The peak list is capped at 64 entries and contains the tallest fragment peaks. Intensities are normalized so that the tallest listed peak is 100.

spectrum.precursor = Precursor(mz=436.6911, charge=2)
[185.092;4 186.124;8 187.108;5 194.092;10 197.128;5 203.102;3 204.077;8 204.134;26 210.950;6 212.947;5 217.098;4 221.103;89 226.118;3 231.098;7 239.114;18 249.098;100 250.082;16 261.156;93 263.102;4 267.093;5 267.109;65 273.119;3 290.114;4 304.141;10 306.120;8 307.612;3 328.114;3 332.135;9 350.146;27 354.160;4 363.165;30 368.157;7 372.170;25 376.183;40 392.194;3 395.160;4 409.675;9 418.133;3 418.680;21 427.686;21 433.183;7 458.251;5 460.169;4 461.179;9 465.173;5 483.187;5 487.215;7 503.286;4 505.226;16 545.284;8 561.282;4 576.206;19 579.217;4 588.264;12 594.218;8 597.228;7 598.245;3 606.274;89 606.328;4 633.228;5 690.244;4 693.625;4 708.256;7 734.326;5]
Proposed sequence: EHTEDGGK
Match probability: 99%
Modifications: none; Protein's organism: Chlorobaculum tepidum; Residues the ladder does not order: G7-K8
Identified fragments:
[185.092;4[unknown] 186.124;8[y_2-H2O] 187.108;5[y_2-NH3] 194.092;10[unknown] 197.128;5[unknown] 203.102;3[TE-CO internal] 204.077;8[unknown] 204.134;26[y_2] 210.950;6[unknown] 212.947;5[unknown] 217.098;4[unknown] 221.103;89[unknown] 226.118;3[unknown] 231.098;7[TE internal] 239.114;18[a_2] 249.098;100[unknown] 250.082;16[unknown] 261.156;93[y_3] 263.102;4[unknown] 267.093;5[unknown] 267.109;65[b_2] 273.119;3[unknown] 290.114;4[unknown] 304.141;10[unknown] 306.120;8[unknown] 307.612;3[unknown] 328.114;3[unknown] 332.135;9[unknown] 350.146;27[b_3-H2O] 354.160;4[unknown] 363.165;30[y_7-H2O²⁺] 368.157;7[b_3] 372.170;25[y_7²⁺] 376.183;40[y_4] 392.194;3[unknown] 395.160;4[unknown] 409.675;9[unknown] 418.133;3[unknown] 418.680;21[unknown] 427.686;21[prec-H2O²⁺] 433.183;7[unknown] 458.251;5[unknown] 460.169;4[unknown] 461.179;9[unknown] 465.173;5[unknown] 483.187;5[HTED internal] 487.215;7[y_5-H2O] 503.286;4[unknown] 505.226;16[y_5] 545.284;8[unknown] 561.282;4[unknown] 576.206;19[unknown] 579.217;4[unknown] 588.264;12[y_6-H2O] 594.218;8[b_5-H2O] 597.228;7[unknown] 598.245;3[unknown] 606.274;89[y_6] 606.328;4[unknown] 633.228;5[unknown] 690.244;4[unknown] 693.625;4[unknown] 708.256;7[b_7-H2O] 734.326;5[unknown]]

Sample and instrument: The analysed material came from Chlorobaculum tepidum TLS. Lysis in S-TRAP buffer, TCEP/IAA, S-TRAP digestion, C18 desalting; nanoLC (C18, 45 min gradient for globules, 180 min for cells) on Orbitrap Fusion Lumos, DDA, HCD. Recorded for this sample: material: whole cell lysate; time: 20 hours post incubation. enzyme=trypsin. Fragmentation method: HCD.